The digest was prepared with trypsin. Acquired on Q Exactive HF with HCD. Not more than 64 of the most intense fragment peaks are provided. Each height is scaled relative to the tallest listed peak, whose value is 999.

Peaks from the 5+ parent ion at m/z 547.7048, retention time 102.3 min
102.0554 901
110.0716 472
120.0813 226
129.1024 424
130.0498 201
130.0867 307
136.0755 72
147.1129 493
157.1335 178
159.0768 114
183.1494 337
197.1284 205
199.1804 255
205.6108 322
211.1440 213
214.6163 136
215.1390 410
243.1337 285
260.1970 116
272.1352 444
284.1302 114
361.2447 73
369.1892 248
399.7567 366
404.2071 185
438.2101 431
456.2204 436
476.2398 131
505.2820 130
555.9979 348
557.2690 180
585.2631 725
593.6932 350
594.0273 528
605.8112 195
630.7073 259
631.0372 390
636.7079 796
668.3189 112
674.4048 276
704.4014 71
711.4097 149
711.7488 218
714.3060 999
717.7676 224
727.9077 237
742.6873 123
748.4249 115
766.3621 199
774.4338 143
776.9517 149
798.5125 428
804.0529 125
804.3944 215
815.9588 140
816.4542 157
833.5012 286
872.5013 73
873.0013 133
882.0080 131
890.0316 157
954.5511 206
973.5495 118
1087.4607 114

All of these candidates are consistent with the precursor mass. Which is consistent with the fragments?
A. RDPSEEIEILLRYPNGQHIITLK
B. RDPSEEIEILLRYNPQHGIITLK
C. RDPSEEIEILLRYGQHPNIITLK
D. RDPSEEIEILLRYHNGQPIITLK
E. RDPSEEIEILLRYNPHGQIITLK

Answer: C
Matched ions (b and y): 16 for A, 16 for B, 18 for C, 16 for D and 16 for E.

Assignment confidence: very strong, 99%
Fragment assignments: 714.3060 = b6+, 102.0554 = imm. E, 636.7079 = y16+++, 585.2631 = b5+, 594.0273 = y15+++ iso1, 147.1129 = y1+, 110.0716 = imm. H, 272.1352 = b2+, 456.2204 = b4+, 438.2101 = b4-H2O+, 798.5125 = y7+, 129.1024 = y1-H2O+, 215.1390 = int IT, 399.7567 = y7++, 593.6932 = y15+++, 555.9979 = y14+++, 130.0867 = y1-NH3+, 833.5012 = y14++, 243.1337 = int EI, 674.4048 = y17+++, 369.1892 = b3+, 954.5511 = y16++, 197.1284 = int IT-H2O, 557.2690 = a5+, 890.0316 = y15++, 776.9517 = y13++, 711.4097 = y12-H2O++, 260.1970 = y2+, 284.1302 = b5-H2O++, 361.2447 = y3+, 136.0755 = imm. Y